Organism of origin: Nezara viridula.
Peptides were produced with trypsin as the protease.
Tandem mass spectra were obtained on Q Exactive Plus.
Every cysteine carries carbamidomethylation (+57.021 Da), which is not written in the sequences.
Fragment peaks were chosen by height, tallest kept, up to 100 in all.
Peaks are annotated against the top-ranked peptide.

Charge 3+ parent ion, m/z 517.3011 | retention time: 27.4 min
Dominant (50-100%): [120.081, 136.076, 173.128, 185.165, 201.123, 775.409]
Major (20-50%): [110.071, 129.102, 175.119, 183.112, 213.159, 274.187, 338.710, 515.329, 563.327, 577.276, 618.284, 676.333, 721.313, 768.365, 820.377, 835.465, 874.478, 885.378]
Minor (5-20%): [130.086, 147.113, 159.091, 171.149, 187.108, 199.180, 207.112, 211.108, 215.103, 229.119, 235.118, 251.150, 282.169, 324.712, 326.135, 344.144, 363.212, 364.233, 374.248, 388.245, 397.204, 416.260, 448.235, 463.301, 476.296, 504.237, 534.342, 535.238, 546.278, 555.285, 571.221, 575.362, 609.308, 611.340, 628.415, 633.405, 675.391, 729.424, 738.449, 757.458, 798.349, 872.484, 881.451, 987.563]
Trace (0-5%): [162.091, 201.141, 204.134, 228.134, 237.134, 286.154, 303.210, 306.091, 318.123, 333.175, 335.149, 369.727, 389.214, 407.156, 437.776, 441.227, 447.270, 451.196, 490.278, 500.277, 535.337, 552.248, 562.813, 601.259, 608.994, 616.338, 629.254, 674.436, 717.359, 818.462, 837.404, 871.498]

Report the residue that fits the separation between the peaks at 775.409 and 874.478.
Here the gap is 99.069, a match for valine (V) with its residue mass of 99.068.

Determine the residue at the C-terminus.
Arginine, i.e. R.

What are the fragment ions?
175.119 = y1+, 335.149 = y2+, 448.235 = y3+, 577.276 = y4+, 775.409 = y6+, 874.478 = y7+, 987.563 = y8+, 562.813 = y9++, 611.340 = y10++, 675.391 = y11++, 201.123 = b2+, 563.327 = b5+, 282.169 = b5++, 338.710 = b6++, 388.245 = b7++, 437.776 = b8++, 318.123 = y2-NH3+, 183.112 = b2-H2O+, 173.128 = a2+, 535.337 = a5+, 363.212 = internal KPH, 447.270 = internal PHIV, 476.296 = internal KPHI, 110.071 = imm(H)

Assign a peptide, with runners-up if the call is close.
TVKPHIVVVELCR (prob. 0.99)
Likely co-fragmented peptide: LLHVAVSDVNDDVR [z=3] - 274.187 = y2+, 364.233 = b3+, 389.214 = y3+, 463.301 = b4+, 504.237 = y4+, 534.342 = b5+, 618.284 = y5+, 633.405 = b6+, 835.465 = b8+